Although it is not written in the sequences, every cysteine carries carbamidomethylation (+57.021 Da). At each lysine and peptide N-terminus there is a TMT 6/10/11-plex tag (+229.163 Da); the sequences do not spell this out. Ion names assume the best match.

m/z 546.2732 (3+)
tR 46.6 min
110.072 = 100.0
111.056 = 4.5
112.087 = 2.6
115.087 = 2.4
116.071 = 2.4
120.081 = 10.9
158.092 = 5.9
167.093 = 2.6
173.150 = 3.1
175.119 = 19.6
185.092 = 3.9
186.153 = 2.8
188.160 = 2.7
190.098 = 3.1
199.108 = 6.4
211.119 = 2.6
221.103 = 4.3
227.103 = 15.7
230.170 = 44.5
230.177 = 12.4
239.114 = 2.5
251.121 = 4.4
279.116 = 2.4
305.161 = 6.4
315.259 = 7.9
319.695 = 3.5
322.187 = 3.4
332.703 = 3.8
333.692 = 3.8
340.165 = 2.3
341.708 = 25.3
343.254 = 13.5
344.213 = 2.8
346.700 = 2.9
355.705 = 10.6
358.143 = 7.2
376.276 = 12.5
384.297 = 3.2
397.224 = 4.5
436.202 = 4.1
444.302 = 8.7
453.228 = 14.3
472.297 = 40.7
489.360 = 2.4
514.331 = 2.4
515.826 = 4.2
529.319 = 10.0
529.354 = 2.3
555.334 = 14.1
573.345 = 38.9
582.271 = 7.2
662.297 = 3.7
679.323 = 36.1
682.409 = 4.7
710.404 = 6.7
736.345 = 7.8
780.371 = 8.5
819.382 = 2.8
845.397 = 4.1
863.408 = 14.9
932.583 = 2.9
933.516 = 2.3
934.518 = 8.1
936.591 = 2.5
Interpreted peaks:
immonium H 110.072
tag ion 230.170
b2 472.297
b3 573.345
y5 679.323
y1 175.119
internal PE 227.103
y7-CH4SO 863.408
y3 453.228
b3-H2O 555.334
b1 343.254
immonium F 120.081
b4++ 355.705
a2 444.302
y6 780.371
a1 315.259
y4 582.271
internal PEM 358.143
b4 710.404
y2-NH3 305.161
internal TP 199.108
y1-NH3 158.092
a4 682.409
internal MF-CO 251.121
internal TH-H2O 221.103
y3-NH3 436.202
y5-NH3 662.297
y2 322.187
b4-H2O++ 346.700
immonium R-NH3 112.087
internal TH-CO 211.119
internal TH 239.114
internal MF 279.116
y5++ 340.165
Call: LETHM(+15.99)TPEMFR (99%)
Mods: oxidation on M5; Elemental formula: C68[13C]4H114N17[15N]O21S2; Calculated mass: 1635.7952 Da; Precursor error: +1.6 ppm; Matched intensity: 76%; Organism: Homo sapiens; Observed mass: 1635.798 Da; Order not shown by the fragments: none

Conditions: Biological source: Homo sapiens. Experimental condition: run type: fraction series; material: cells; fraction: 7. The enzyme used for digestion was trypsin. The measurements used Q Exactive HF as the mass spectrometer and HCD for fragmentation.